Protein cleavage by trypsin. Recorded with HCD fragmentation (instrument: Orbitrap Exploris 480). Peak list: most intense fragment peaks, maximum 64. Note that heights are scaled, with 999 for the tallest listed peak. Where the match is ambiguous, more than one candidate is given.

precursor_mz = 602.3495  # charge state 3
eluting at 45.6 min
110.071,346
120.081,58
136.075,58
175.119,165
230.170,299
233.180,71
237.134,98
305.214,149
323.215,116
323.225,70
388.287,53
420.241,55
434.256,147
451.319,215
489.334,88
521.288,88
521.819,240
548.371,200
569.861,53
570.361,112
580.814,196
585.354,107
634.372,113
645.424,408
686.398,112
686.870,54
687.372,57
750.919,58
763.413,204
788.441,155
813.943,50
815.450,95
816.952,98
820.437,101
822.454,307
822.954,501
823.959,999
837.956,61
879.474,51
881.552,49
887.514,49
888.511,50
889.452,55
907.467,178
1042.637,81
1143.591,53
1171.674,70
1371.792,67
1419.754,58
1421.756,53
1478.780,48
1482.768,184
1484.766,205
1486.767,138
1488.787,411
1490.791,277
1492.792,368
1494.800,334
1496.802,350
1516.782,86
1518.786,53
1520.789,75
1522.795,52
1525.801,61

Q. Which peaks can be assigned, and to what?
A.
- y1, 451.32
- y2, 548.37
- y3, 645.42
- y3(2+), 323.22
- y7, 1042.64
- y7(2+), 521.82
- y8, 1171.67
- y10, 1371.79
- y10(2+), 686.40
- b1, 434.26
- b2, 521.29
- b3, 634.37
- b4, 763.41
- b5, 820.44
- b6, 907.47
- b8(2+), 580.81
- y5-NH3, 881.55
- b6-H2O, 889.45
- b8-NH3, 1143.59
- a6, 879.47
- tag ion, 305.21

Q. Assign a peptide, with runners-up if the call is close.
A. [+304.2071]-ESLEGSPRPPK[+304.2071] - 99%

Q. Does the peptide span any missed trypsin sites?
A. No site was missed.

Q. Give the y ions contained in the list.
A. y1, y2, y3, y7, y8 and y10.

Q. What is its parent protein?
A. Adipocyte enhancer-binding protein 1 (AEBP1, Q8IUX7), residues 108 to 118.

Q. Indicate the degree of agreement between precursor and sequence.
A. The mass error is -4.1 ppm, as the calculated m/z is 602.3519.